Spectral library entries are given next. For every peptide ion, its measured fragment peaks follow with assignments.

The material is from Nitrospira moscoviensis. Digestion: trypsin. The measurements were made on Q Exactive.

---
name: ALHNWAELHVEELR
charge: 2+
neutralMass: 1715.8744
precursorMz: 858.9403
moz: [153.572, 175.118, 208.779, 221.579, 252.107, 256.141, 288.201, 304.177, 322.185, 436.227, 693.357, 709.311, 767.380, 782.409, 895.499, 989.486, 1024.535, 1095.579, 1281.654, 1386.718, 1395.703]
i: [33, 56, 24, 35, 46, 32, 37, 26, 90, 39, 41, 26, 33, 43, 35, 44, 54, 83, 51, 42, 100]
assignment: [null, "y_1", null, null, "HN internal", null, "y_2", "b_3-H2O", "b_3", "b_4", null, null, null, "y_6", "y_7", null, "y_8", "y_9", "y_10", null, "y_11"]
ID confidence: firm

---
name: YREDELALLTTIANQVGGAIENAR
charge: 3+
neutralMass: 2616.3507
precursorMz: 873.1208
moz: [185.091, 185.127, 186.086, 187.142, 197.127, 215.137, 226.081, 227.174, 240.096, 243.107, 246.155, 269.184, 280.164, 297.180, 298.176, 310.210, 314.143, 360.196, 439.204, 489.239, 495.746, 552.286, 564.237, 593.805, 602.323, 602.812, 630.330, 635.325, 644.327, 673.360, 674.350, 693.282, 730.381, 787.401, 806.370, 849.402, 866.444, 866.944, 877.399, 879.419, 886.469, 896.455, 962.493, 990.483, 997.514, 1014.525, 1075.565, 1103.566, 1111.550, 1123.530, 1128.573, 1182.582, 1186.597, 1199.606, 1204.611, 1261.638, 1287.645, 1305.660, 1312.684, 1390.735, 1391.756, 1418.728, 1489.768, 1490.773]
i: [6, 4, 3, 4, 4, 7, 4, 3, 4, 7, 4, 11, 6, 5, 5, 6, 8, 12, 9, 13, 16, 10, 7, 7, 8, 4, 3, 11, 8, 6, 4, 5, 17, 100, 6, 3, 4, 6, 34, 3, 38, 3, 7, 47, 5, 11, 4, 20, 6, 4, 23, 8, 4, 28, 5, 3, 15, 9, 4, 4, 3, 5, 5, 5]
assignment: [null, "LA internal", "AN internal", "LT-CO internal", "LT-H2O internal", "LT internal", null, "LL internal", null, "NQ internal", "y_2", null, null, null, null, null, "ANQ internal", "y_3", "b_7²⁺", "y_4", "b_8²⁺", "b_9²⁺", "b_4", "b_10-H2O²⁺", "y_5", "b_10²⁺", null, null, "b_11-H2O²⁺", "y_6", null, "b_5", "y_7", "y_8", "b_6", "a_7", "b_15²⁺", "b_15²⁺+i", "b_7", null, "y_9", null, "a_8", "b_8", null, "y_10", "a_9", "b_9", "y_11-NH3", null, "y_11", "y_12-NH3", "b_22²⁺", "y_12", "b_10", null, "b_11-H2O", "b_11", "y_13", null, null, null, "b_13", "b_13+i"]
ID confidence: firm